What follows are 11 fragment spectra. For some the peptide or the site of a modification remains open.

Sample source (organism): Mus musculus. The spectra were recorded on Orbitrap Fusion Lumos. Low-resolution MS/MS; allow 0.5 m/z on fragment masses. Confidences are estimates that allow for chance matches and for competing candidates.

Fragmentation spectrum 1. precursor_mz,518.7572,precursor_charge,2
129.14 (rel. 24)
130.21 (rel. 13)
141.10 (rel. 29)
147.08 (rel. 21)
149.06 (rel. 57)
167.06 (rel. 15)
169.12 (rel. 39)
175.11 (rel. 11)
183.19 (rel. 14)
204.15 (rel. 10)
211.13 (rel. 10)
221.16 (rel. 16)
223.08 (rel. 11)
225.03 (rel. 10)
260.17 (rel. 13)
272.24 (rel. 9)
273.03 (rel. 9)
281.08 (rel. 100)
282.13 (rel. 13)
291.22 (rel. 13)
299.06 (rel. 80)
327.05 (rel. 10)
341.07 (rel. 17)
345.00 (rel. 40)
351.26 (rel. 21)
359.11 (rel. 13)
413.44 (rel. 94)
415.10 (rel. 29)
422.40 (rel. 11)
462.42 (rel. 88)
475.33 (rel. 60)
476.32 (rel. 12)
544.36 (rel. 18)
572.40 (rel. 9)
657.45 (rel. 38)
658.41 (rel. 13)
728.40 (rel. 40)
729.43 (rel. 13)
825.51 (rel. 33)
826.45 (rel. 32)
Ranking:
1. IPALS[Phospho]PSSGK (secure, 99%)
Modified residues: phosphorylation on S5; Elemental formula: C42H74N11O17P; Explained intensity: 47%; Organism: Mus musculus; Precursor neutral mass: 1035.500 Da
Peak labels:
y1: 147.08
y2: 204.15
y3: 291.22
y5: 475.33
y8: 826.45
y9²⁺: 462.42
b2: 211.13
y1-H2O: 129.14
y7-H3PO4: 657.45
y9-H3PO4: 825.51
y9-H3PO4²⁺: 413.44
a2: 183.19
y6-H3PO4 or b5-H2O: 544.36
y8-H3PO4 or b7-H2O: 728.40
y5 M+1: 476.32
y7-H3PO4 M+1: 658.41

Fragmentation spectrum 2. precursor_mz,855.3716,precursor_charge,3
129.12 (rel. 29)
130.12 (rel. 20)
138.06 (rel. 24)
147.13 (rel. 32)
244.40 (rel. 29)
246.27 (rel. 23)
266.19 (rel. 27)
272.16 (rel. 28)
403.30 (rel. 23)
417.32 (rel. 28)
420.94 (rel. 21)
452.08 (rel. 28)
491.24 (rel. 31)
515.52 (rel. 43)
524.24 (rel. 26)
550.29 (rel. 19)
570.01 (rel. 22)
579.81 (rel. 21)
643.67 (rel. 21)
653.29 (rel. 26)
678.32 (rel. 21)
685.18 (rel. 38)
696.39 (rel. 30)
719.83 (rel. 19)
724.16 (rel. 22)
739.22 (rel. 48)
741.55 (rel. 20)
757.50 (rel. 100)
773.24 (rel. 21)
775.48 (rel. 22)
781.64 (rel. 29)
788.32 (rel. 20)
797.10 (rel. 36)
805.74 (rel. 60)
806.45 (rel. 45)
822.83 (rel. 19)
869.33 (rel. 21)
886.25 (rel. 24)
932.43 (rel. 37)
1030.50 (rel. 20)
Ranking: none found
Precursor neutral mass: 2563.093 Da

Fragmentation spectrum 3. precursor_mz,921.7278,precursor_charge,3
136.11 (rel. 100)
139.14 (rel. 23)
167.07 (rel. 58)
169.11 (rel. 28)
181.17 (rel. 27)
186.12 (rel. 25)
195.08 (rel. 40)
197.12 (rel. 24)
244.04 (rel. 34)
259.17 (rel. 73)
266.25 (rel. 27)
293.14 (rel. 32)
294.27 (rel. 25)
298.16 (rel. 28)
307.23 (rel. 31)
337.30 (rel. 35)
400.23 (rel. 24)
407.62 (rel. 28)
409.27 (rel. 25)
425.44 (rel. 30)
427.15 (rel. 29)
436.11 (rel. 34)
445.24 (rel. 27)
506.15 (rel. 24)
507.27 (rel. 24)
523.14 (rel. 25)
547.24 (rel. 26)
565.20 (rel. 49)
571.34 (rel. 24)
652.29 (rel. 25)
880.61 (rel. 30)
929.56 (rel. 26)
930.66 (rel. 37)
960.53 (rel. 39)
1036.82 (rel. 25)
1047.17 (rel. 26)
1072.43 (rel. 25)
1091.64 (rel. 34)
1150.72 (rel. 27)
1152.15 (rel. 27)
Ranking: unknown
Precursor neutral mass: 2762.162 Da

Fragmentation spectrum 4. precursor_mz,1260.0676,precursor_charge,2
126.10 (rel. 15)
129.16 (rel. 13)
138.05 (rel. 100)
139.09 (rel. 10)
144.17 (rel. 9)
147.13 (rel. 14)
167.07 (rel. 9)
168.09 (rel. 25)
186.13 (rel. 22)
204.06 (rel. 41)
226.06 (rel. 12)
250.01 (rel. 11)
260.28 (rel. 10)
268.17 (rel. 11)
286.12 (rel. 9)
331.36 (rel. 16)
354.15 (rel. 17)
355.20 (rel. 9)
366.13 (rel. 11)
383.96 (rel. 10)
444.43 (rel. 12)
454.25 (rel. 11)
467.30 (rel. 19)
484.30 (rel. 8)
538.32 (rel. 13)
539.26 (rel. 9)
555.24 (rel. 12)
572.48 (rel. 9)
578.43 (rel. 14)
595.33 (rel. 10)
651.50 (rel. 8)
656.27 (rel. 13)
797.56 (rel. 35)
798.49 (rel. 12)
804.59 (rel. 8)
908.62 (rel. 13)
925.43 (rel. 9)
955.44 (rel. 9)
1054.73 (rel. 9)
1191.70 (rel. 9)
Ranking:
1. SES[Phospho]PTADSDASSLHEQPQQIAIK (uncertain, 60%)
2. S[Phospho]ESPTADSDASSLHEQPQQIAIK (outside chance, 20%)
Organism: Mus musculus; Precursor neutral mass: 2518.121 Da
Peak labels (best match):
y1: 147.13
y2: 260.28
y3: 331.36
y4: 444.43
y5: 572.48
y7: 797.56
y9: 1054.73
y10: 1191.70
y1-H2O: 129.16
y8-NH3: 908.62
b3-H3PO4: 286.12
b3-H2O: 366.13
b5-H3PO4: 484.30
b6-H3PO4: 555.24
y7 M+1: 798.49

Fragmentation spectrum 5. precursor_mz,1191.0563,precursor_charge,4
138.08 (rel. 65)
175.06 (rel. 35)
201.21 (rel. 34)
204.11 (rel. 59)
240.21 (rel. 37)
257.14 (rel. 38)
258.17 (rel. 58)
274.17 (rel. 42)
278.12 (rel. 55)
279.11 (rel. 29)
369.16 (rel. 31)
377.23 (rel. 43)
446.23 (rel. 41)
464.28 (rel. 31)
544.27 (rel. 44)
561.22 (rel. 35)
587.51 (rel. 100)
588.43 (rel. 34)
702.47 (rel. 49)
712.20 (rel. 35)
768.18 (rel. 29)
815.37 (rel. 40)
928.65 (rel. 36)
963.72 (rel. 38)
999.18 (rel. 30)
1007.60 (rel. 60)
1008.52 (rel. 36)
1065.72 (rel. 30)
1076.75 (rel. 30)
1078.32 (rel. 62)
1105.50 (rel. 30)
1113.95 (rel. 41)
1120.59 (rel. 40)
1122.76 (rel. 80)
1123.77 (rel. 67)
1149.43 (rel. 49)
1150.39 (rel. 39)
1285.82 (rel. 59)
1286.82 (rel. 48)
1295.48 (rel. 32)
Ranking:
1. T[Phospho]PPVSPDSEDIASSLDEQQQEMAASAAFIDQHYGHLIDTVLVR (favoured, 65%)
2. TPPVS[Phospho]PDSEDIASSLDEQQQEMAASAAFIDQHYGHLIDTVLVR (outside chance, 20%)
3. TPPVSPDS[Phospho]EDIASSLDEQQQEMAASAAFIDQHYGHLIDTVLVR (outside chance, 5%)
Organism: Mus musculus; Precursor neutral mass: 4760.196 Da
Peak labels (best match):
y1: 175.06
y2: 274.17
y5: 587.51
y6: 702.47
y8: 928.65
y9: 1065.72
y10: 1122.76
y11: 1285.82
y12²⁺: 712.20
y16²⁺: 963.72
y17²⁺: 999.18
y19²⁺: 1078.32
y21²⁺: 1149.43
b10: 1105.50
b3-H3PO4: 278.12
b4-H3PO4: 377.23
b5-H3PO4: 464.28
b5-H2O: 544.27
b11-H3PO4: 1120.59
y5 M+1: 588.43
y10 M+1: 1123.77
y11 M+1: 1286.82

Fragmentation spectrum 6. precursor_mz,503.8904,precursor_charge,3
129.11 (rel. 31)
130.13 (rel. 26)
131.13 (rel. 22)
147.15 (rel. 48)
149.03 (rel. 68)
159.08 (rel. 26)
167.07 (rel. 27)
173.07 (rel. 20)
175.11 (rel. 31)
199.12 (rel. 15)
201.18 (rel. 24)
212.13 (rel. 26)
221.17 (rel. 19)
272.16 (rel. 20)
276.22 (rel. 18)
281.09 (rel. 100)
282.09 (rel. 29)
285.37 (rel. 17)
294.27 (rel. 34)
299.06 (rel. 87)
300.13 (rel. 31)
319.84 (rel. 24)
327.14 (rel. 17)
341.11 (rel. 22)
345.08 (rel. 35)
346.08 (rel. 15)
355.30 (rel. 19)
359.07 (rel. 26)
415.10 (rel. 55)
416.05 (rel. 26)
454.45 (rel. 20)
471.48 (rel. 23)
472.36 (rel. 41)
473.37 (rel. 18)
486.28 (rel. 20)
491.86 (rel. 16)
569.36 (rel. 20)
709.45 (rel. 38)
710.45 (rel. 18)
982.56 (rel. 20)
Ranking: unidentified
Precursor neutral mass: 1508.649 Da

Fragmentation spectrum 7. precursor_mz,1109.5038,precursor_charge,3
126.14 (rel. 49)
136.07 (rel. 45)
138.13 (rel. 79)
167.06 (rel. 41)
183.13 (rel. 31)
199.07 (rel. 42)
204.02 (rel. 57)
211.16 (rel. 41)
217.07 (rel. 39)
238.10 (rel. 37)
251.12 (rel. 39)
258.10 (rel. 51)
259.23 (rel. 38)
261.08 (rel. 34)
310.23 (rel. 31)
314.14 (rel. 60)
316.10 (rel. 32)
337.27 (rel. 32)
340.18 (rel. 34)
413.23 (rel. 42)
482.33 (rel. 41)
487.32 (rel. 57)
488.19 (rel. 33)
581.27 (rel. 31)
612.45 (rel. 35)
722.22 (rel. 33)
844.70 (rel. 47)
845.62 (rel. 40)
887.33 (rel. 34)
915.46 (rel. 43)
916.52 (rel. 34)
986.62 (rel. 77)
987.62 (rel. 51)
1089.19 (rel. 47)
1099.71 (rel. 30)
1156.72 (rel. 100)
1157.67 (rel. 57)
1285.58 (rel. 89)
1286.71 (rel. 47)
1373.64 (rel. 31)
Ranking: unknown
Precursor neutral mass: 3325.490 Da

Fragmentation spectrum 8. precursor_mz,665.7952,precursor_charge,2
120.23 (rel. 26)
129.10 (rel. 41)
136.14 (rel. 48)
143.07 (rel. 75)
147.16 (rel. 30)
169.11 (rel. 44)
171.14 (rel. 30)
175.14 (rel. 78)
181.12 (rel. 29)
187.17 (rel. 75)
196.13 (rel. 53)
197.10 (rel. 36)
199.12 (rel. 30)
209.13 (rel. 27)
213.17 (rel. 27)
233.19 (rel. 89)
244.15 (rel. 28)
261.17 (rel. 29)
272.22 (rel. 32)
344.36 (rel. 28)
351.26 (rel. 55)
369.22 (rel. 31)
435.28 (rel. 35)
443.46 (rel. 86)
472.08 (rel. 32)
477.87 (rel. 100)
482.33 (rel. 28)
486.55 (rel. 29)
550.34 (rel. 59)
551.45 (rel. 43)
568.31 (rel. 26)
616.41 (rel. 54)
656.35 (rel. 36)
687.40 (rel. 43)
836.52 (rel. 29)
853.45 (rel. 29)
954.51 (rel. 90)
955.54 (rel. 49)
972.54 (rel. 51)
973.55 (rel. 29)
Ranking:
1. IFSS[Phospho]EHDIFR (favoured, 75%)
2. IFS[Phospho]SEHDIFR (outside chance, 20%)
Organism: Mus musculus; Precursor neutral mass: 1329.576 Da
Peak labels (best match):
y1: 175.14
y3: 435.28
y4: 550.34
y5: 687.40
y5²⁺: 344.36
b2: 261.17
y7-H3PO4²⁺: 443.46
y8-H3PO4: 972.54
b2-NH3: 244.15
a2: 233.19
precursor-H3PO4²⁺: 616.41
Imm-F: 120.23
y8-H3PO4 M+1: 973.55

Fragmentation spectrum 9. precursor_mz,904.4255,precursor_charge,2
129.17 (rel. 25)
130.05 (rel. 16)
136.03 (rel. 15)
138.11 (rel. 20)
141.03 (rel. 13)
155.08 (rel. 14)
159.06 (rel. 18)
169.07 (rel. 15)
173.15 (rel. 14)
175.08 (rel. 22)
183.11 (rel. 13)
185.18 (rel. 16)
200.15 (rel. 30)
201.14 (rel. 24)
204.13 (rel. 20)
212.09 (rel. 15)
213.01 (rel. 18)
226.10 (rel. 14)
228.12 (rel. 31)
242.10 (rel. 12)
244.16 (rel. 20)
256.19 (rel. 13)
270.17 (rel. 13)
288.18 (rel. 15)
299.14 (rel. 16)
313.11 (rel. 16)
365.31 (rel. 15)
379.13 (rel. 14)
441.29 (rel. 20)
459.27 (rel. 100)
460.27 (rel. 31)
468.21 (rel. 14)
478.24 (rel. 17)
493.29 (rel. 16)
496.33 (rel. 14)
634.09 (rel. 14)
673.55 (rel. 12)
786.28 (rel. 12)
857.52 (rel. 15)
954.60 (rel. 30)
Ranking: none found
Precursor neutral mass: 1806.836 Da

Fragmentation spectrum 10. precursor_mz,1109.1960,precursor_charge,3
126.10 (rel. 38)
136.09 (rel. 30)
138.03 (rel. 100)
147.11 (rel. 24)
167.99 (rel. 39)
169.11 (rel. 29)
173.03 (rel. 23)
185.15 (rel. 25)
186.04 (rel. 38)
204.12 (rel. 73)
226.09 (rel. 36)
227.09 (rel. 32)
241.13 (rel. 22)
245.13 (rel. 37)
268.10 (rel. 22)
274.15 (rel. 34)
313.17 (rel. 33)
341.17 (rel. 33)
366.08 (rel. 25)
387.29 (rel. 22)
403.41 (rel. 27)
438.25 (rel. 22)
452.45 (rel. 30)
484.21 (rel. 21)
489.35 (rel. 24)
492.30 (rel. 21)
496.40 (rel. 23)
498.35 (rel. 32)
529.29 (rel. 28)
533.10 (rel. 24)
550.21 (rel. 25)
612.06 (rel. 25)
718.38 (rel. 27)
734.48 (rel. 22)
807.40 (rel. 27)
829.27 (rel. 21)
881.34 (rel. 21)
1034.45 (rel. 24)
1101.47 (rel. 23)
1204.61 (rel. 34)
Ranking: no reliable match
Precursor neutral mass: 3324.566 Da

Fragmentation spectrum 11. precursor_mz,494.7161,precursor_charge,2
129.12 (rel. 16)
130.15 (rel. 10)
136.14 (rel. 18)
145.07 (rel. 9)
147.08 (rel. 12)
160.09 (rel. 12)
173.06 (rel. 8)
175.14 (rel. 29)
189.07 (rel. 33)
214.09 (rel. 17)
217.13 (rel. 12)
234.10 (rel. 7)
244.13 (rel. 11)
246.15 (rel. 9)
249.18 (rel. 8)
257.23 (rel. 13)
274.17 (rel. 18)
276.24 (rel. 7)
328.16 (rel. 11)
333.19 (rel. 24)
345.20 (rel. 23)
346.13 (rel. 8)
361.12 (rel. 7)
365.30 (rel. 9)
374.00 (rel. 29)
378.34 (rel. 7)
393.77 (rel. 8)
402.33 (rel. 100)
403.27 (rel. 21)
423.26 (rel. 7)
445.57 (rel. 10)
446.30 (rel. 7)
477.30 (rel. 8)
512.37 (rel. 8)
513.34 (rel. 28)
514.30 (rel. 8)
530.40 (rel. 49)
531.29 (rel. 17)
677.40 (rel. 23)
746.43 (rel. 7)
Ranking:
1. GSFS[Phospho]QINR (probable, 90%)
2. GS[Phospho]FSQINR (outside chance, 10%)
Modified residues: phosphorylation on S4; Elemental formula: C38H62N13O16P; Explained intensity: 45%; Precursor neutral mass: 987.418 Da
Peak labels (best match):
y1: 175.14
y3: 402.33
y4: 530.40
b2: 145.07
y4-H2O: 512.37
y4-NH3: 513.34
y6-H3PO4: 746.43
b3-H2O: 274.17
b4-H3PO4: 361.12
y3 M+1: 403.27
y4-NH3 M+1: 514.30
y4 M+1: 531.29